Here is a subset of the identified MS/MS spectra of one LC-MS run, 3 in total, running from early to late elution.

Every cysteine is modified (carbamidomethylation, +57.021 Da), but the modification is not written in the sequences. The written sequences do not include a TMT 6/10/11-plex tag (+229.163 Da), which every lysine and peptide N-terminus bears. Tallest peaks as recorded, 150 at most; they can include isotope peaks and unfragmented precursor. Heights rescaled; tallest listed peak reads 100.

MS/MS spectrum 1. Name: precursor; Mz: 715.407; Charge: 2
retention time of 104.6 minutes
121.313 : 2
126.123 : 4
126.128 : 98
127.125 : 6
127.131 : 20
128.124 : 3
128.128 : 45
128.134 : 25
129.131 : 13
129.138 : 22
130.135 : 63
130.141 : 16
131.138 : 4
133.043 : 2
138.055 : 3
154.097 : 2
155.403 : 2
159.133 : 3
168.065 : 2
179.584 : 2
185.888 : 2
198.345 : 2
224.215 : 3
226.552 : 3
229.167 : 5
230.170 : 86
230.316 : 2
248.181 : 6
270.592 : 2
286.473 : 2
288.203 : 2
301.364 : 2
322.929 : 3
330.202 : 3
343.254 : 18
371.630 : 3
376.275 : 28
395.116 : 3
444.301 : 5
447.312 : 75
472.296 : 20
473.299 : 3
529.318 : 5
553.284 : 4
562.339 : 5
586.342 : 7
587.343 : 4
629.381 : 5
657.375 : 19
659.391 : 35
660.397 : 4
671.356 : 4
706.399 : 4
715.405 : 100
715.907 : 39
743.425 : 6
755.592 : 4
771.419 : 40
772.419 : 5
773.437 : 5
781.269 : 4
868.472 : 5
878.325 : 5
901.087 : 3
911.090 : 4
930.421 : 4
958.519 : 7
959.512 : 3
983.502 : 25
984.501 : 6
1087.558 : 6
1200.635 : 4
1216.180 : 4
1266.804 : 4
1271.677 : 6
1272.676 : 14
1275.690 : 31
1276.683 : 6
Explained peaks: y_1+ (376.275) | y_2+ (447.312) | y_3+ (562.339) | y_4+ (659.391) | y_5+ (773.437) | y_8+ (958.519) | y_9+ (1087.558) | b_1+ (343.254) | b_2+ (472.296) | b_3+ (529.318) | b_4+ (586.342) | b_5+ (657.375) | b_6+ (771.419) | b_7+ (868.472) | b_8+ (983.502) | a_2+ (444.301) | a_5+ (629.381) | a_6+ (743.425) | precursor-H2O++ (706.399) | precursor++ (715.405) | tag ion (230.170) | tag reporter (126.123) | tag reporter (126.128) | tag reporter (127.125) | tag reporter (127.131) | tag reporter (128.124) | tag reporter (128.128) | tag reporter (128.134) | tag reporter (129.131) | tag reporter (129.138) | tag reporter (130.135) | tag reporter (130.141) | tag reporter (131.138) | b_2+ isotope (473.299) | b_4+ isotope (587.343) | y_4+ isotope (660.397) | precursor++ isotope (715.907) | b_6+ isotope (772.419) | b_8+ isotope (984.501)
Potential peptides:
* LEGGANPDAK [very strong, 99%]
Mods: only the fixed ones
Calculated mass: 1428.7978 Da
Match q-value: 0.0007
Source protein: 26S proteasome non-ATPase regulatory subunit 10 (PSMD10, O75832)

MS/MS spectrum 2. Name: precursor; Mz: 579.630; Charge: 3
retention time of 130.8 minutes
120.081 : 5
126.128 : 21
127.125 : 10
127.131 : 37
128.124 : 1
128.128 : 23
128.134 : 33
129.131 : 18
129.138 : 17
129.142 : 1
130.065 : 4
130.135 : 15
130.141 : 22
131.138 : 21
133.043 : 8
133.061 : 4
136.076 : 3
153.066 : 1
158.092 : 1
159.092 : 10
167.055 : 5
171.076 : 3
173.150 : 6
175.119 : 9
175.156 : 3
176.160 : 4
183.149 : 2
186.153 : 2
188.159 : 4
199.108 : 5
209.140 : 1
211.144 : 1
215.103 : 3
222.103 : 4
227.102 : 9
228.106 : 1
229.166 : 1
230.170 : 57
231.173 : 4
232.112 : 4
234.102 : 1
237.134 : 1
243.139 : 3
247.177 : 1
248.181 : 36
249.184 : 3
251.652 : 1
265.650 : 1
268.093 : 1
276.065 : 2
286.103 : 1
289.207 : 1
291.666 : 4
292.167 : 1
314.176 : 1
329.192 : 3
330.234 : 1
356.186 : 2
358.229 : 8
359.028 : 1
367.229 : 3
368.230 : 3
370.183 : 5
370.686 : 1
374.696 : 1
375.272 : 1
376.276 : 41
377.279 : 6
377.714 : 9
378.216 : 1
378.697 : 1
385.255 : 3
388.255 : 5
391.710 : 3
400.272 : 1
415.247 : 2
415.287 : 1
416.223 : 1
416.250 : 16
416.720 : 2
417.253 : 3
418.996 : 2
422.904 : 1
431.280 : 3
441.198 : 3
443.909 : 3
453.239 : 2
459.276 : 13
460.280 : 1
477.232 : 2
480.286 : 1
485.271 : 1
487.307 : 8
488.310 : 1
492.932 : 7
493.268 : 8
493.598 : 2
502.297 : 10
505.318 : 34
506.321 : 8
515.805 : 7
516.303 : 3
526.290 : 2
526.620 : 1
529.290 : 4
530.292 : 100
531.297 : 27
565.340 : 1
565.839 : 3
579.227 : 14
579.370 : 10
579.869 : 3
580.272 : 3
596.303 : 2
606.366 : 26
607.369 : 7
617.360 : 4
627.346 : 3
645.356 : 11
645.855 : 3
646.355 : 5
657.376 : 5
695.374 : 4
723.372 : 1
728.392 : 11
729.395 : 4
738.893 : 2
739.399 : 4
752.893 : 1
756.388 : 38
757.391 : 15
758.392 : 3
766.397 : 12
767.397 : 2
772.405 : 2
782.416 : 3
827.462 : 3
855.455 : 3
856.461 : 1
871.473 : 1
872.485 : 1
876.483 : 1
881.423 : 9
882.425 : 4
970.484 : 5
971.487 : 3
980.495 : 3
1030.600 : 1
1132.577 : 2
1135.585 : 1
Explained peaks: y_1+ (376.276) | y_2+ (505.318) | y_3+ (606.366) | y_4+ (766.397) | y_5+ (881.423) | y_6+ (980.495) | b_1+ (416.250) | b_2+ (530.292) | b_3+ (627.346) | b_4+ (756.388) | b_5+ (855.455) | b_6+ (970.484) | y_2-H2O+ (487.307) | y_4-H2O++ (374.696) | a_1+ (388.255) | a_2+ (502.297) | a_4+ (728.392) | a_5+ (827.462) | int. PE-CO (199.108) | int. VD (215.103) | int. PE (227.102) | int. DC (276.065) | int. PEVD (441.198) | imm(C(cam)) (133.043) | imm(W) (159.092) | tag ion (230.170) | tag reporter (126.128) | tag reporter (127.125) | tag reporter (127.131) | tag reporter (128.124) | tag reporter (128.128) | tag reporter (128.134) | tag reporter (129.131) | tag reporter (129.138) | tag reporter (129.142) | tag reporter (130.135) | tag reporter (130.141) | tag reporter (131.138) | int. PE isotope (228.106) | tag ion isotope (231.173) | y_1+ isotope (377.279) | b_1+ isotope (417.253) | y_2-H2O+ isotope (488.310) | y_2+ isotope (506.321) | b_2+ isotope (531.297) | y_3+ isotope (607.369) | a_4+ isotope (729.395) | b_4+ isotope (757.391) | b_4+ 2nd isotope (758.392) | y_4+ isotope (767.397) | b_5+ isotope (856.461) | y_5+ isotope (882.425) | b_6+ isotope (971.487)
Potential peptides:
* WNPEVDCTEK with an M+1 precursor [very strong, 99%]
Mods: only the fixed ones
Calculated mass: 1734.8653 Da
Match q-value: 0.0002
Source protein: Complement factor H-related protein 5 (CFHR5, Q9BXR6)

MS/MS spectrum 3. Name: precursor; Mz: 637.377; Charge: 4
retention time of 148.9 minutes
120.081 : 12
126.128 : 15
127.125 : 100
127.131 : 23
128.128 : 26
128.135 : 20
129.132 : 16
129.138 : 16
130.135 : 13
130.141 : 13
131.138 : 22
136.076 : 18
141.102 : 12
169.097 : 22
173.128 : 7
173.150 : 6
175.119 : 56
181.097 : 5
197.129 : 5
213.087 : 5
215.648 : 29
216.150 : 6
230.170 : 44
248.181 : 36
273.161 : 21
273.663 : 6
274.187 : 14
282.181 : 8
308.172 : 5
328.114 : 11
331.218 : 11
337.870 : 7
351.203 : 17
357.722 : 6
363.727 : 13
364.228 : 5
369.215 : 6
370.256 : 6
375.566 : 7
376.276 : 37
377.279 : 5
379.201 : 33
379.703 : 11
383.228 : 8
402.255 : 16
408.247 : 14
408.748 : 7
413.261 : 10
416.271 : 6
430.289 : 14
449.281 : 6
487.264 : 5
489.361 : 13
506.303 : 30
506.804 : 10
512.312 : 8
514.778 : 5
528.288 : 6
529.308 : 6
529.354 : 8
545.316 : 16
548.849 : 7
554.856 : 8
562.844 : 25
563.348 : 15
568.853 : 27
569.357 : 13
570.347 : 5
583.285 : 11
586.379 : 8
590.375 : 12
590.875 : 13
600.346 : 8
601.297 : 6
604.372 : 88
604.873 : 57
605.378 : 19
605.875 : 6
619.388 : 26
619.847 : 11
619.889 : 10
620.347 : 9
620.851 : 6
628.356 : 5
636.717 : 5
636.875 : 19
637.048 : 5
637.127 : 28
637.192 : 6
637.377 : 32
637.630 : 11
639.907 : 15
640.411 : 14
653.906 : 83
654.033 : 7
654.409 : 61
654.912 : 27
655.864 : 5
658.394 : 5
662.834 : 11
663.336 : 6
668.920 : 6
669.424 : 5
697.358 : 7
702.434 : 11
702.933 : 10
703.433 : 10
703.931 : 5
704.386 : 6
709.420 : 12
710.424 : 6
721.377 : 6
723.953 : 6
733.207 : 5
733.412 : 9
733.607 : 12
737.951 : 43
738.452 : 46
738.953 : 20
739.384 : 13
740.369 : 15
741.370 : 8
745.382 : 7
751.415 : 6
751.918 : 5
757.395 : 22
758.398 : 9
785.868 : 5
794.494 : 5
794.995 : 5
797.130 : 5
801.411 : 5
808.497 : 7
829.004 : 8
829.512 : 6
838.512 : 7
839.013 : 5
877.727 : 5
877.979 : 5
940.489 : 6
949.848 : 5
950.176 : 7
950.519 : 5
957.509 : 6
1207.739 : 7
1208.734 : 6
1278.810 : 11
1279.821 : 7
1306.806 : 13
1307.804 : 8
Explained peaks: y_1+ (175.119) | y_3+ (430.289) | y_3++ (215.648) | y_4+ (545.316) | y_4++ (273.161) | y_6+ (757.395) | y_6++ (379.201) | y_8+ (957.509) | y_11++ (619.847) | b_1+ (331.218) | b_2+ (402.255) | b_4+ (570.347) | b_5++ (363.727) | b_6++ (413.261) | b_8++ (512.312) | b_9++ (568.853) | b_10+ (1207.739) | b_10++ (604.372) | b_11+ (1306.806) | b_11++ (653.906) | b_12++ (702.434) | b_13++ (737.951) | b_14++ (794.494) | y_4-NH3+ (528.288) | y_6-H2O+ (739.384) | y_6-NH3+ (740.369) | y_8-NH3+ (940.489) | b_5-NH3+ (709.420) | b_15-H2O++ (829.004) | a_11+ (1278.810) | precursor++++ (636.875) | int. AP-CO (141.102) | int. AP (169.097) | int. VP (197.129) | int. PD (213.087) | int. PAI (282.181) | int. PDD (328.114) | int. PAIS (369.215) | int. PTLA (383.228) | int. PDDVR (583.285) | tag ion (230.170) | tag reporter (126.128) | tag reporter (127.125) | tag reporter (127.131) | tag reporter (128.128) | tag reporter (128.135) | tag reporter (129.132) | tag reporter (129.138) | tag reporter (130.135) | tag reporter (130.141) | tag reporter (131.138) | y_3++ isotope (216.150) | y_4++ isotope (273.663) | b_5++ isotope (364.228) | y_6++ isotope (379.703) | b_9++ isotope (569.357) | b_10++ isotope (604.873) | b_10++ 2nd isotope (605.378) | b_10++ 3rd isotope (605.875) | y_11++ isotope (620.347) | y_11++ 2nd isotope (620.851) | precursor++++ isotope (637.127) | precursor++++ 2nd isotope (637.377) | precursor++++ 3rd isotope (637.630) | b_11++ isotope (654.409) | b_11++ 2nd isotope (654.912) | b_12++ isotope (702.933) | b_12++ 2nd isotope (703.433) | b_12++ 3rd isotope (703.931) | b_5-NH3+ isotope (710.424) | b_13++ isotope (738.452) | b_13++ 2nd isotope (738.953) | y_6-NH3+ isotope (741.370) | y_6+ isotope (758.398) | b_14++ isotope (794.995) | b_15-H2O++ isotope (829.512) | b_10+ isotope (1208.734) | a_11+ isotope (1279.821) | b_11+ isotope (1307.804)
Potential peptides:
* TAPARVPTLAVPAISLPDDVRR with an M+2 precursor [strong, 95%]
Mods: only the fixed ones
Calculated mass: 2543.4750 Da
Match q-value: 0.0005
Source protein: DNA (cytosine-5)-methyltransferase 1 (DNMT1, P26358)

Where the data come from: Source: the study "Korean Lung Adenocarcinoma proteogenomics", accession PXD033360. Species: Homo sapiens. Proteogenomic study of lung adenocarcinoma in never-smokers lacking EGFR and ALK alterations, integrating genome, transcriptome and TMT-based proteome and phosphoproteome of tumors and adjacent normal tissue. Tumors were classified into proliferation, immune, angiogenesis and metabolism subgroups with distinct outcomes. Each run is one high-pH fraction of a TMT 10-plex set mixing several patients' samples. Recorded for this sample: material: lung tissue; clinical group: never-smoker lung adenocarcinoma without EGFR or ALK alteration; extract: tryptic peptides, high-pH reversed-phase fraction, global proteome; fraction: 7. The sample was digested using trypsin. Instrument and fragmentation method: Q Exactive, HCD.